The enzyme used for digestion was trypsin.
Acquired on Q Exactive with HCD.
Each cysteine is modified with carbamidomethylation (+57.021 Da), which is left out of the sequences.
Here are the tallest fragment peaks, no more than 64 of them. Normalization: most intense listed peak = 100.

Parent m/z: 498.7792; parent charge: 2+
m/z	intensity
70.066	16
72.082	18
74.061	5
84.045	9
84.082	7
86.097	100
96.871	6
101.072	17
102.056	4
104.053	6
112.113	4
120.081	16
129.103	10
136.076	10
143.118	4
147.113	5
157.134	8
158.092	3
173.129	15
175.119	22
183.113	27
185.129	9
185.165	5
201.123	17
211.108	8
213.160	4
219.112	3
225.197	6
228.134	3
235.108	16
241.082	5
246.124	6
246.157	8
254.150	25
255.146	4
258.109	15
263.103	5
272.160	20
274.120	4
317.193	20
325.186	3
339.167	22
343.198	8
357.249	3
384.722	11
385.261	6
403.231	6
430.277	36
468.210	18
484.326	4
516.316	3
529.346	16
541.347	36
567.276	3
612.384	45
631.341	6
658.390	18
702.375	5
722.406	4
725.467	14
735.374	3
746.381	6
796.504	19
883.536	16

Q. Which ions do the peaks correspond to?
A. 86.10 (Imm-L/I); 430.28 (y4); 183.11 (a2); 175.12 (y1); 339.17 (b3); 317.19 (y3); 72.08 (Imm-V); 468.21 (b4); 658.39 (y6); 101.07 (Imm-Q); 529.35 (y5); 258.11 (int QE); 384.72 (y7-H2O(2+)); 84.05 (a1); 185.13 (int LA); 246.16 (y2); 211.11 (b2); 157.13 (int LA-CO); 185.17 (int VL-CO); 102.06 (Imm-E); 213.16 (int VL); 567.28 (b5); 228.13 (int VQ); 158.09 (y1-NH3)

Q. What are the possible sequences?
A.
#1 (pyro)-QVQEVLAAR 99%